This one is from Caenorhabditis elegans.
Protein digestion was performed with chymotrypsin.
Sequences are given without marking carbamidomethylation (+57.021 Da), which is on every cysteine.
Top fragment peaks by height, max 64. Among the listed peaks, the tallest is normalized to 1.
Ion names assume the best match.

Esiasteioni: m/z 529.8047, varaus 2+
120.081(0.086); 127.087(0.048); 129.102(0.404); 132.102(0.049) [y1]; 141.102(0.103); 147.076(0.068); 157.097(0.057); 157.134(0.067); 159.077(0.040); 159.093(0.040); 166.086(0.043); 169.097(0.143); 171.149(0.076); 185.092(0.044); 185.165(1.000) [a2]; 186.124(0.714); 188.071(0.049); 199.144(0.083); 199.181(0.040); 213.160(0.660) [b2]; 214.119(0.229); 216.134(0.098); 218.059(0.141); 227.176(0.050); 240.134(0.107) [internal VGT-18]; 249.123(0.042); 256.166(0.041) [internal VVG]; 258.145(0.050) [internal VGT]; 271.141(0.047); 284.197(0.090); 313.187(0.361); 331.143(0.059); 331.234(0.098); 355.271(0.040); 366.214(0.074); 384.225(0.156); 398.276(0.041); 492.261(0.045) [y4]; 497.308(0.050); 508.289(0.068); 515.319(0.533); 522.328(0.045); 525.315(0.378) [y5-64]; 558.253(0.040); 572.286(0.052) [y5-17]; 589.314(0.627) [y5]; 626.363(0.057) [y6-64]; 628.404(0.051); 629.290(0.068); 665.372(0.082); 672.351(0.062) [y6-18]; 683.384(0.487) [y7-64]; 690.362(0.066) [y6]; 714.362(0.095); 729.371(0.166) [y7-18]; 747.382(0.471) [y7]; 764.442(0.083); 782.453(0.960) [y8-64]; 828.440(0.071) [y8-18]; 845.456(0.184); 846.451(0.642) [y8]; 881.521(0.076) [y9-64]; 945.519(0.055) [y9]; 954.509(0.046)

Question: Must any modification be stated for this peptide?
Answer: Yes. Modification entry: oxidation on M9.

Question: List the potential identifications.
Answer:
1. IVVGTPGRM[Oxidation]L (confidence 99%)

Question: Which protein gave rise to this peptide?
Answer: Spliceosome RNA helicase DDX39B homolog (hel-1, Q18212), residues 164 to 173.